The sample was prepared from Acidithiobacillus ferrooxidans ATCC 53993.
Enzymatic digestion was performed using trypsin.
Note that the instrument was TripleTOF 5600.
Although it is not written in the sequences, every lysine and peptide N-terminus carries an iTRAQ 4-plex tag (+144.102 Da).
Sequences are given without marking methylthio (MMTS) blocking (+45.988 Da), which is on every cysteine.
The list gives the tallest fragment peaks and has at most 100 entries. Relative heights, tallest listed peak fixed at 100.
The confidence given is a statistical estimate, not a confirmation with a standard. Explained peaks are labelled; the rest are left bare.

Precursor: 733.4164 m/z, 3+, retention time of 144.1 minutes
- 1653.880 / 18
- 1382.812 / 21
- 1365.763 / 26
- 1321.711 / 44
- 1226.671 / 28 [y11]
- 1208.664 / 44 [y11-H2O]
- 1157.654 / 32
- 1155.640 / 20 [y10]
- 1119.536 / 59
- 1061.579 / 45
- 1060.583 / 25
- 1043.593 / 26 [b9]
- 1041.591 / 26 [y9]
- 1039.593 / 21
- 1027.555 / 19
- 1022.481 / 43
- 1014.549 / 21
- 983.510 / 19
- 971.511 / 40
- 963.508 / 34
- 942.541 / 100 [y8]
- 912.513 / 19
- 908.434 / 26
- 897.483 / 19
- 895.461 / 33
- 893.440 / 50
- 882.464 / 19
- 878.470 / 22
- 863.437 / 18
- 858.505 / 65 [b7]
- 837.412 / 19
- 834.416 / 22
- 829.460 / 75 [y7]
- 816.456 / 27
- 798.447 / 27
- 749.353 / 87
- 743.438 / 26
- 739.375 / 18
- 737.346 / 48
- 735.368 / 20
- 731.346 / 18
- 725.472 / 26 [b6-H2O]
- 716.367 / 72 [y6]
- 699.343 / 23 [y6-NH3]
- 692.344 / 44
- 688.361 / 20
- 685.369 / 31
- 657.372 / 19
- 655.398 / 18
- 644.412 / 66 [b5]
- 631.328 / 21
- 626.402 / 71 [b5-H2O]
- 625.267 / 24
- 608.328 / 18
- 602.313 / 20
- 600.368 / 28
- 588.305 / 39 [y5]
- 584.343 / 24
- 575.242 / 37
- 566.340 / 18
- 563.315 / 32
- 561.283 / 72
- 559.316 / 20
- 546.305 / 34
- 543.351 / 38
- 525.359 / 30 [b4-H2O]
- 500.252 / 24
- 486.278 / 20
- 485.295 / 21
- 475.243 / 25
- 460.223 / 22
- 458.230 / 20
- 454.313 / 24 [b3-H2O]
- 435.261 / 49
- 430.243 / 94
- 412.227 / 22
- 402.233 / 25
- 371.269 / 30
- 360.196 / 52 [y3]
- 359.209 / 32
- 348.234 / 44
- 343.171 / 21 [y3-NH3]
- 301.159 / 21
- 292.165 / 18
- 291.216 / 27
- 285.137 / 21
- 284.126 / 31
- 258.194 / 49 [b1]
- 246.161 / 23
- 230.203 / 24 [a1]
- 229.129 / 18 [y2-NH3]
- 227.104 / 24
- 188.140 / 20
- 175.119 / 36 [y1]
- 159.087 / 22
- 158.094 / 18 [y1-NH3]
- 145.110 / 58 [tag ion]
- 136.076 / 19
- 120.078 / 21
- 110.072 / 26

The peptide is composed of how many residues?
19 residues in total.

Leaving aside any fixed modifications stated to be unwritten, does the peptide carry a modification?
No.

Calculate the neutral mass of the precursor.
M = (m/z − 1.00728) × 3 = 2197.227 Da.

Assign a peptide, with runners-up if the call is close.
ILTATVDNANVLLQIDNAR (prob. 99%)

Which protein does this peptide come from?
Keratin, type I cytoskeletal 14 (KRT14, P02533, Homo sapiens), residues 176 to 194.

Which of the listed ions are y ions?
y1, y3, y5, y6, y7, y8, y9, y10 and y11.

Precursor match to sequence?
Expected m/z 733.4136; deviation +3.9 ppm.

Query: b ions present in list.
b1, b5, b7 and b9.